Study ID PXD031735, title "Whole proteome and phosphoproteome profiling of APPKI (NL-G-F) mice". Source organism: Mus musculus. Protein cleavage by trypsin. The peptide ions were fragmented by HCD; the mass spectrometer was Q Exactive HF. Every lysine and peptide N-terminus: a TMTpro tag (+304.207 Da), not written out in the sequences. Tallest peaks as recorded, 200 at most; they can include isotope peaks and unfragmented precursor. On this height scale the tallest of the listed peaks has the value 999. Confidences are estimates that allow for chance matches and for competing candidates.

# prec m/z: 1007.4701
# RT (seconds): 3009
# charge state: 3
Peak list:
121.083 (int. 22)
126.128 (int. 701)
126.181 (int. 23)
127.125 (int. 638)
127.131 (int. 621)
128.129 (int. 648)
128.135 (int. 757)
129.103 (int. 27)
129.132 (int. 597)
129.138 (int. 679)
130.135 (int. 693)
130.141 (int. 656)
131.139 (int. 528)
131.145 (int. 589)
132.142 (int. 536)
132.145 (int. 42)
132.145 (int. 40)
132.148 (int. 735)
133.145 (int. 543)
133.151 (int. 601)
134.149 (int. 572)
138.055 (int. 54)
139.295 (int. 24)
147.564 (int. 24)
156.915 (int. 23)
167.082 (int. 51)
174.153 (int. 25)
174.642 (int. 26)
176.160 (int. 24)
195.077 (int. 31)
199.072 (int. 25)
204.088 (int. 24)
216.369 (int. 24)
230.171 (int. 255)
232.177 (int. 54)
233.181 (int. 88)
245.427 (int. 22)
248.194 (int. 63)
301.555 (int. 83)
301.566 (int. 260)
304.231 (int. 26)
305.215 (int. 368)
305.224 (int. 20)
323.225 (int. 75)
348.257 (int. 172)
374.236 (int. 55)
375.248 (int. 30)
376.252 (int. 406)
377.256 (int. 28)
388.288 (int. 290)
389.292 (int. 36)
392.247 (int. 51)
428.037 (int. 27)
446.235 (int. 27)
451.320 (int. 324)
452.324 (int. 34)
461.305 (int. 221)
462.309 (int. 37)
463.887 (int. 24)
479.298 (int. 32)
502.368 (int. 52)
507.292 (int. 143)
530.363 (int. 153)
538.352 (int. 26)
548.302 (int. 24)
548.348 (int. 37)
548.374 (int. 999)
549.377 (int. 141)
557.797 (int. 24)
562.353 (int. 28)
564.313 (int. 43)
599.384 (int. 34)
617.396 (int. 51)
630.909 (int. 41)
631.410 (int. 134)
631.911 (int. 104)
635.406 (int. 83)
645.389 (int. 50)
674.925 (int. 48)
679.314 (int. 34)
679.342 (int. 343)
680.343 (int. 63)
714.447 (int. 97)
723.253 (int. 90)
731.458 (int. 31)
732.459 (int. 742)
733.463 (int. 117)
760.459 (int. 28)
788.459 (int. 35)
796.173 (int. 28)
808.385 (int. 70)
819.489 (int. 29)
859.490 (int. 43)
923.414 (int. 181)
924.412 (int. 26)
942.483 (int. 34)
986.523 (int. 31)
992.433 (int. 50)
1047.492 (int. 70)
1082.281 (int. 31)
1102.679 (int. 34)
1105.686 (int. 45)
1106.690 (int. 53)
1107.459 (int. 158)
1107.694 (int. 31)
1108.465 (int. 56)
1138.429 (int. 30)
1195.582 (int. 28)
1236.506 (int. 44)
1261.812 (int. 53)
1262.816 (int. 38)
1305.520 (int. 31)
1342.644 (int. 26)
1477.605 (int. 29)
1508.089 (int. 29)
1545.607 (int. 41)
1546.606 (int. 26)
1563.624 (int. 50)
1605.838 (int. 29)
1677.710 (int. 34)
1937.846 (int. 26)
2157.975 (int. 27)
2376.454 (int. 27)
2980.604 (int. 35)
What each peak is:
m/z 451.32: y1
m/z 548.37: y2
m/z 635.41: y3
m/z 732.46: y4
m/z 1261.81: y6
m/z 631.41: y6^2
m/z 674.93: y7^2
m/z 760.46: y10^2
m/z 376.25: b1
m/z 507.29: b2
m/z 564.31: b3
m/z 679.34: b4
m/z 808.39: b5
m/z 923.41: b6
m/z 530.36: y2-18
m/z 617.40: y3-18
m/z 714.45: y4-18
m/z 859.49: y12-98^2
m/z 992.43: b7-98
m/z 1107.46: b8-98
m/z 1236.51: b9-98
m/z 348.26: a1
m/z 479.30: a2
m/z 305.22: cleaved tag
m/z 126.13: reporter ion
m/z 127.13: reporter ion
m/z 127.13: reporter ion
m/z 128.13: reporter ion
m/z 128.14: reporter ion
m/z 129.13: reporter ion
m/z 129.14: reporter ion
m/z 130.14: reporter ion
m/z 130.14: reporter ion
m/z 131.14: reporter ion
m/z 131.15: reporter ion
m/z 132.14: reporter ion
m/z 132.15: reporter ion
m/z 132.15: reporter ion
m/z 132.15: reporter ion
m/z 133.15: reporter ion
m/z 133.15: reporter ion
m/z 134.15: reporter ion
m/z 377.26: b1+i
m/z 452.32: y1+i
m/z 549.38: y2+i
m/z 631.91: y6^2+i
m/z 680.34: b4+i
m/z 733.46: y4+i
m/z 924.41: b6+i
m/z 1108.47: b8-98+i
m/z 1262.82: y6+i
Leading candidate: AMGDEDS(ph)DES(ph)GGGSPKPSPK
Conf.: good, 95%
Modified residues: phosphorylation on S7 and phosphorylation on S10; Calculated monoisotopic mass: 3019.3705 Da; Precursor error: +6.0 ppm; Matched intensity: 81%; Bond coverage: 13 of 19; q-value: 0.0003